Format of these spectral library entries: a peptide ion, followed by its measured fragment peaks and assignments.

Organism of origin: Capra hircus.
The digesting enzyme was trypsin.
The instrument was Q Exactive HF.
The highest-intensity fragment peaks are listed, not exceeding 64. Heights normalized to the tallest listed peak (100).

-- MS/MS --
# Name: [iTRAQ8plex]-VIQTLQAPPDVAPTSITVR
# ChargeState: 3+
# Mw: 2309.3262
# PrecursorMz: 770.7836
|| mass/charge || rel_int || label ||
|| 101.071 || 16 || Q immonium ||
|| 110.072 || 30 ||  ||
|| 126.535 || 12 ||  ||
|| 135.246 || 11 ||  ||
|| 137.879 || 12 ||  ||
|| 141.092 || 13 ||  ||
|| 143.103 || 18 ||  ||
|| 145.101 || 20 ||  ||
|| 147.110 || 17 ||  ||
|| 151.843 || 13 ||  ||
|| 171.143 || 19 ||  ||
|| 175.120 || 33 || y1 ||
|| 201.181 || 16 ||  ||
|| 205.191 || 16 ||  ||
|| 213.088 || 37 || int. PD ||
|| 215.139 || 14 || int. TL ||
|| 219.192 || 20 ||  ||
|| 221.195 || 12 ||  ||
|| 227.424 || 76 ||  ||
|| 284.693 || 13 ||  ||
|| 305.211 || 23 || whole tag ||
|| 310.142 || 27 || int. PPD ||
|| 312.155 || 16 || int. PDV ||
|| 387.231 || 16 || y7++ ||
|| 404.278 || 100 || b1 ||
|| 517.365 || 52 || b2 ||
|| 626.848 || 24 || y12++ ||
|| 645.433 || 32 || b3 ||
|| 728.462 || 24 || b4-H2O ||
|| 729.434 || 20 || b4-NH3 ||
|| 746.469 || 39 || b4 ||
|| 773.453 || 78 || y7 ||
|| 844.493 || 35 || y8 ||
|| 845.482 || 22 ||  ||
|| 943.560 || 28 || y9 ||
|| 987.613 || 18 || b6 ||
|| 1058.627 || 17 ||  ||
|| 1155.649 || 46 || y11 ||
|| 1156.623 || 18 ||  ||
|| 1252.689 || 20 || y12 ||
|| 1718.027 || 17 ||  ||
|| 1902.325 || 16 ||  ||
How sure: confident, 99%

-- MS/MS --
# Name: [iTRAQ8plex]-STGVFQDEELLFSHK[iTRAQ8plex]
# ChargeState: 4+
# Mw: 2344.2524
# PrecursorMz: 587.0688
|| mass/charge || rel_int || label ||
|| 101.071 || 22 || Q immonium ||
|| 102.055 || 22 || E immonium ||
|| 104.053 || 13 ||  ||
|| 110.071 || 27 || H immonium ||
|| 124.087 || 17 ||  ||
|| 129.102 || 11 ||  ||
|| 130.065 || 33 ||  ||
|| 141.093 || 15 ||  ||
|| 145.101 || 16 ||  ||
|| 147.109 || 21 ||  ||
|| 149.117 || 11 ||  ||
|| 153.108 || 24 ||  ||
|| 159.091 || 30 ||  ||
|| 165.102 || 23 ||  ||
|| 201.183 || 23 ||  ||
|| 203.184 || 24 ||  ||
|| 205.191 || 13 ||  ||
|| 217.081 || 12 ||  ||
|| 219.193 || 18 ||  ||
|| 221.195 || 18 ||  ||
|| 223.201 || 13 ||  ||
|| 225.099 || 9 ||  ||
|| 227.067 || 12 ||  ||
|| 227.417 || 27 ||  ||
|| 229.137 || 9 ||  ||
|| 241.083 || 13 ||  ||
|| 245.077 || 22 ||  ||
|| 259.095 || 13 ||  ||
|| 276.134 || 14 ||  ||
|| 294.692 || 22 || y2++ ||
|| 305.208 || 19 || whole tag ||
|| 338.207 || 21 || y3++ ||
|| 356.110 || 17 ||  ||
|| 374.121 || 36 ||  ||
|| 374.230 || 13 ||  ||
|| 392.241 || 19 || b1 ||
|| 411.741 || 18 || y4++ ||
|| 434.255 || 11 ||  ||
|| 451.314 || 74 || y1 ||
|| 468.274 || 20 || y5++ ||
|| 475.278 || 9 || b2-H2O ||
|| 479.769 || 11 ||  ||
|| 485.155 || 19 ||  ||
|| 487.200 || 10 || int. DEEL ||
|| 493.287 || 13 || b2 ||
|| 506.281 || 10 ||  ||
|| 508.278 || 19 ||  ||
|| 508.778 || 23 ||  ||
|| 522.316 || 8 || a3 ||
|| 532.302 || 24 || b3-H2O ||
|| 550.308 || 100 || b3 ||
|| 564.400 || 12 ||  ||
|| 565.318 || 9 ||  ||
|| 621.384 || 36 || a4 ||
|| 649.376 || 63 || b4 ||
|| 652.353 || 13 ||  ||
|| 675.404 || 33 || y3 ||
|| 723.395 || 29 ||  ||
|| 796.448 || 13 || b5 ||
|| 822.467 || 32 || y4 ||
|| 823.480 || 11 ||  ||
|| 854.431 || 8 ||  ||
|| 935.560 || 13 || y5 ||
|| 983.480 || 8 ||  ||
How sure: confident, 99%

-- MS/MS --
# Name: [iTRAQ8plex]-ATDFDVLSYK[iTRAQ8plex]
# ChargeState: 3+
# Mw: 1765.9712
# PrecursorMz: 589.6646
|| mass/charge || rel_int || label ||
|| 101.071 || 4 ||  ||
|| 102.055 || 8 ||  ||
|| 110.071 || 23 ||  ||
|| 112.112 || 4 ||  ||
|| 129.102 || 4 ||  ||
|| 136.076 || 34 || Y immonium ||
|| 139.086 || 6 ||  ||
|| 141.091 || 7 ||  ||
|| 141.103 || 4 ||  ||
|| 143.104 || 5 ||  ||
|| 145.100 || 11 ||  ||
|| 147.109 || 14 ||  ||
|| 149.116 || 6 ||  ||
|| 153.109 || 6 ||  ||
|| 157.098 || 4 ||  ||
|| 159.104 || 4 ||  ||
|| 163.111 || 4 ||  ||
|| 165.118 || 3 ||  ||
|| 173.129 || 3 || int. LS-CO ||
|| 175.119 || 3 ||  ||
|| 183.149 || 5 ||  ||
|| 201.124 || 3 || int. LS ||
|| 201.181 || 21 ||  ||
|| 203.184 || 20 ||  ||
|| 205.190 || 11 ||  ||
|| 211.145 || 4 ||  ||
|| 213.115 || 3 ||  ||
|| 219.192 || 21 ||  ||
|| 221.194 || 15 ||  ||
|| 223.108 || 14 ||  ||
|| 223.200 || 8 ||  ||
|| 233.131 || 3 ||  ||
|| 235.109 || 4 ||  ||
|| 239.116 || 3 ||  ||
|| 263.103 || 8 || int. DF ||
|| 305.209 || 12 || whole tag ||
|| 307.693 || 3 || y2++ ||
|| 323.221 || 3 ||  ||
|| 325.188 || 3 ||  ||
|| 348.251 || 3 || a1 ||
|| 364.200 || 4 ||  ||
|| 376.245 || 31 || b1 ||
|| 447.236 || 3 ||  ||
|| 451.314 || 50 || y1 ||
|| 459.284 || 4 || b2-H2O ||
|| 465.241 || 6 ||  ||
|| 477.293 || 9 || b2 ||
|| 479.175 || 3 || int. TDFD ||
|| 520.335 || 7 ||  ||
|| 560.321 || 4 ||  ||
|| 561.406 || 4 ||  ||
|| 574.308 || 4 || b3-H2O ||
|| 591.319 || 3 ||  ||
|| 592.320 || 42 || b3 ||
|| 614.378 || 18 || y2 ||
|| 701.409 || 24 || y3 ||
|| 711.395 || 3 || a4 ||
|| 739.392 || 7 || b4 ||
|| 814.491 || 6 || y4 ||
|| 836.406 || 4 || b5-H2O ||
|| 853.415 || 7 ||  ||
|| 854.415 || 100 || b5 ||
|| 925.490 || 5 || a6 ||
|| 953.487 || 15 || b6 ||
How sure: confident, 99%

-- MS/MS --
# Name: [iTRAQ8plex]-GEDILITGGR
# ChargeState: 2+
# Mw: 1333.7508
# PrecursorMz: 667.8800
|| mass/charge || rel_int || label ||
|| 110.071 || 8 ||  ||
|| 112.087 || 12 || R-NH3 immonium ||
|| 139.086 || 4 ||  ||
|| 141.091 || 7 ||  ||
|| 141.103 || 5 ||  ||
|| 143.104 || 5 ||  ||
|| 145.101 || 10 ||  ||
|| 147.109 || 12 ||  ||
|| 158.092 || 16 || y1-NH3 ||
|| 159.105 || 9 ||  ||
|| 163.112 || 9 ||  ||
|| 175.119 || 29 || y1 ||
|| 199.180 || 4 ||  ||
|| 200.180 || 5 ||  ||
|| 201.183 || 40 ||  ||
|| 203.184 || 23 ||  ||
|| 205.191 || 11 ||  ||
|| 215.114 || 9 || y2-NH3 ||
|| 219.193 || 17 ||  ||
|| 220.193 || 4 ||  ||
|| 221.194 || 11 ||  ||
|| 227.175 || 5 ||  ||
|| 272.136 || 9 || y3-NH3 ||
|| 289.162 || 7 || y3 ||
|| 302.099 || 10 ||  ||
|| 304.209 || 8 ||  ||
|| 323.219 || 7 ||  ||
|| 362.230 || 14 || b1 ||
|| 373.183 || 13 || y4-NH3 ||
|| 387.188 || 5 ||  ||
|| 390.210 || 16 || y4 ||
|| 415.182 || 9 ||  ||
|| 450.313 || 16 ||  ||
|| 463.277 || 5 || a2 ||
|| 491.269 || 8 || b2 ||
|| 492.279 || 5 ||  ||
|| 503.297 || 9 || y5 ||
|| 528.269 || 4 ||  ||
|| 606.300 || 48 || b3 ||
|| 616.375 || 8 || y6 ||
|| 617.383 || 10 ||  ||
|| 659.374 || 5 || p-NH3++ ||
|| 691.385 || 4 ||  ||
|| 719.384 || 22 || b4 ||
|| 729.461 || 26 || y7 ||
|| 730.465 || 44 ||  ||
|| 832.469 || 17 || b5 ||
|| 833.470 || 21 ||  ||
|| 844.491 || 9 || y8 ||
|| 845.491 || 16 ||  ||
|| 974.536 || 8 ||  ||
|| 1013.546 || 8 ||  ||
|| 1030.553 || 18 ||  ||
|| 1031.556 || 100 ||  ||
|| 1115.573 || 8 ||  ||
|| 1117.579 || 11 ||  ||
|| 1169.633 || 6 ||  ||
|| 1171.641 || 15 ||  ||
|| 1175.653 || 15 ||  ||
|| 1177.657 || 6 ||  ||
|| 1187.654 || 8 ||  ||
|| 1189.652 || 20 ||  ||
|| 1193.662 || 21 ||  ||
|| 1195.665 || 7 ||  ||
How sure: confident, 99%

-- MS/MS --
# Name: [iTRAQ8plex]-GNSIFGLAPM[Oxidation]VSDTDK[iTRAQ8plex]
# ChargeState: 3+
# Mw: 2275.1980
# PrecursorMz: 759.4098
|| mass/charge || rel_int || label ||
|| 101.071 || 16 ||  ||
|| 110.072 || 50 ||  ||
|| 127.087 || 22 ||  ||
|| 136.076 || 61 ||  ||
|| 139.087 || 16 ||  ||
|| 141.093 || 25 ||  ||
|| 145.101 || 20 ||  ||
|| 147.109 || 47 ||  ||
|| 149.118 || 15 ||  ||
|| 153.103 || 26 ||  ||
|| 155.083 || 25 ||  ||
|| 157.097 || 19 ||  ||
|| 163.097 || 17 ||  ||
|| 171.512 || 23 ||  ||
|| 175.121 || 26 ||  ||
|| 181.098 || 39 ||  ||
|| 183.149 || 19 ||  ||
|| 191.106 || 42 ||  ||
|| 201.181 || 61 ||  ||
|| 203.184 || 46 ||  ||
|| 205.191 || 26 ||  ||
|| 219.192 || 34 ||  ||
|| 221.194 || 44 ||  ||
|| 226.119 || 23 ||  ||
|| 227.426 || 48 ||  ||
|| 245.097 || 64 ||  ||
|| 270.109 || 34 ||  ||
|| 274.189 || 18 ||  ||
|| 305.207 || 34 ||  ||
|| 323.224 || 18 ||  ||
|| 335.181 || 16 ||  ||
|| 344.164 || 28 || int. PM[Oxidation]V ||
|| 418.296 || 17 ||  ||
|| 451.316 || 58 || y1 ||
|| 461.941 || 19 ||  ||
|| 476.270 || 18 || b2 ||
|| 545.295 || 24 || b3-H2O ||
|| 563.304 || 50 || b3 ||
|| 648.390 || 23 || a4 ||
|| 658.382 || 14 || b4-H2O ||
|| 661.319 || 22 ||  ||
|| 667.386 || 29 || y3 ||
|| 676.391 || 56 || b4 ||
|| 755.828 || 17 ||  ||
|| 782.409 || 18 || y4 ||
|| 801.419 || 23 ||  ||
|| 823.455 || 30 || b5 ||
|| 829.418 || 17 ||  ||
|| 830.410 || 21 ||  ||
|| 858.438 || 26 ||  ||
|| 869.450 || 42 || y5 ||
|| 880.478 || 100 || b6 ||
|| 881.494 || 33 ||  ||
|| 886.449 || 22 ||  ||
|| 887.451 || 22 ||  ||
|| 965.559 || 18 || a7 ||
|| 968.516 || 32 || y6 ||
|| 993.572 || 38 || b7 ||
|| 1010.545 || 17 ||  ||
|| 1050.566 || 38 ||  ||
|| 1064.594 || 29 || b8 ||
|| 1148.608 || 18 || y8-CH4SO ||
|| 1155.552 || 17 ||  ||
|| 1236.682 || 16 ||  ||
How sure: probable, 90%

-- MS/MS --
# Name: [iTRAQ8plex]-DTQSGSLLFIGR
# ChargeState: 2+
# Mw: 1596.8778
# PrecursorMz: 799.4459
|| mass/charge || rel_int || label ||
|| 112.087 || 11 || R-NH3 immonium ||
|| 141.091 || 6 ||  ||
|| 145.101 || 7 ||  ||
|| 147.110 || 12 ||  ||
|| 149.117 || 7 ||  ||
|| 158.092 || 13 || y1-NH3 ||
|| 159.104 || 5 ||  ||
|| 172.108 || 5 ||  ||
|| 175.119 || 40 || y1 ||
|| 201.182 || 24 ||  ||
|| 203.184 || 21 ||  ||
|| 205.190 || 16 ||  ||
|| 215.114 || 13 || y2-NH3 ||
|| 219.193 || 10 ||  ||
|| 221.195 || 7 ||  ||
|| 223.201 || 5 ||  ||
|| 232.141 || 20 || y2 ||
|| 233.166 || 11 || int. LF-CO ||
|| 261.161 || 10 || int. LF ||
|| 322.234 || 5 ||  ||
|| 328.198 || 8 || y3-NH3 ||
|| 345.225 || 14 || y3 ||
|| 420.236 || 89 || b1 ||
|| 431.712 || 6 ||  ||
|| 458.264 || 5 ||  ||
|| 475.270 || 6 || y9++ ||
|| 492.293 || 21 || y4 ||
|| 493.290 || 6 || a2 ||
|| 503.274 || 5 || b2-H2O ||
|| 521.286 || 10 || b2 ||
|| 605.386 || 11 || y5 ||
|| 649.343 || 16 || b3 ||
|| 671.302 || 5 ||  ||
|| 718.478 || 7 ||  ||
|| 736.375 || 5 || b4 ||
|| 790.442 || 6 || p-H2O++ ||
|| 793.388 || 7 || b5 ||
|| 805.502 || 8 || y7 ||
|| 852.434 || 7 || a6 ||
|| 862.510 || 16 || y8 ||
|| 880.429 || 27 || b6 ||
|| 949.548 || 32 || y9 ||
|| 965.512 || 9 ||  ||
|| 975.499 || 11 || b7-H2O ||
|| 993.512 || 30 || b7 ||
|| 1060.578 || 10 || y10-NH3 ||
|| 1077.604 || 20 || y10 ||
|| 1106.596 || 21 || b8 ||
|| 1134.633 || 10 ||  ||
|| 1160.648 || 8 || y11-H2O ||
|| 1178.654 || 87 || y11 ||
|| 1253.667 || 7 || b9 ||
|| 1258.657 || 5 ||  ||
|| 1275.673 || 12 ||  ||
|| 1276.659 || 11 ||  ||
|| 1293.682 || 100 ||  ||
|| 1377.698 || 7 ||  ||
|| 1379.714 || 8 ||  ||
|| 1431.766 || 5 ||  ||
|| 1433.768 || 6 ||  ||
|| 1449.768 || 14 ||  ||
|| 1451.781 || 19 ||  ||
|| 1455.782 || 16 ||  ||
|| 1457.801 || 10 ||  ||
How sure: confident, 99%